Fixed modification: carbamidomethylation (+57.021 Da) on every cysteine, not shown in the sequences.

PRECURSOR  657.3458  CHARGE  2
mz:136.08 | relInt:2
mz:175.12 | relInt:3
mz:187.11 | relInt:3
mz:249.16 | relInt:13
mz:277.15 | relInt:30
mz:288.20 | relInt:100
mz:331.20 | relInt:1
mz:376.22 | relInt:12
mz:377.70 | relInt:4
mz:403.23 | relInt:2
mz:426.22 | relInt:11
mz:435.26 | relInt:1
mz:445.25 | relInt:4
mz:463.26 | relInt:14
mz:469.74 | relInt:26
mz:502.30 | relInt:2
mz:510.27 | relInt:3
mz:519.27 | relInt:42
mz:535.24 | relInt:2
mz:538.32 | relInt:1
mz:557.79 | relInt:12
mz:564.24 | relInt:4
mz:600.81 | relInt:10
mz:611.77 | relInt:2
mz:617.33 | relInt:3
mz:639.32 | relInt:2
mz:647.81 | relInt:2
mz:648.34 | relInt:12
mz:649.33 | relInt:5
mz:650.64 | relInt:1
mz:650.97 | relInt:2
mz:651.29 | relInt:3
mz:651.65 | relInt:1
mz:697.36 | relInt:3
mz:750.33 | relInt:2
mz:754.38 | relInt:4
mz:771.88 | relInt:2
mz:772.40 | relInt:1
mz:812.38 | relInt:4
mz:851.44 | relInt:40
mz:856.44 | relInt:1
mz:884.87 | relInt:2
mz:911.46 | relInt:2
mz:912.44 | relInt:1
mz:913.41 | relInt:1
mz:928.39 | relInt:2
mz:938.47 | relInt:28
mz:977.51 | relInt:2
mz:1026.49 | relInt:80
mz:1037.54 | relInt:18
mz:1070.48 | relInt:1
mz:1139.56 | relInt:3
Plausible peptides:
1. LYVSPHDVDIR - 99%
Molecular formula: C59H92N16O18; Mass error: -0.4 ppm; Order not shown by the fragments: none
Fragment annotation: 136.08: Y immonium; 175.12: y1; 187.11: internal VS; 249.16: a2; 277.15: b2; 288.20: y2; 376.22: b3; 377.70: y6^2; 403.23: y3; 426.22: y7^2; 435.26: a4; 445.25: b4-18; 463.26: b4; 469.74: y8^2; 502.30: y4; 510.27: y9-18^2; 519.27: y9^2; 564.24: internal PHDVD; 600.81: y10^2; 617.33: y5; 648.34: p-18^2; 697.36: b6; 754.38: y6; 851.44: y7; 911.46: b8; 938.47: y8; 1026.49: b9; 1037.54: y9; 1139.56: b10

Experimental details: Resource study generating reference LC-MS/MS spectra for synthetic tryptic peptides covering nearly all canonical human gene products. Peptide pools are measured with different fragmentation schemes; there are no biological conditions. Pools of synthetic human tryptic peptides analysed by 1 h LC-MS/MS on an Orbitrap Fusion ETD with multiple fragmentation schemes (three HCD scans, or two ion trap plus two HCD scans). The sample: run type: standard. The data were collected using HCD fragmentation. Sample: chemically synthesised peptides.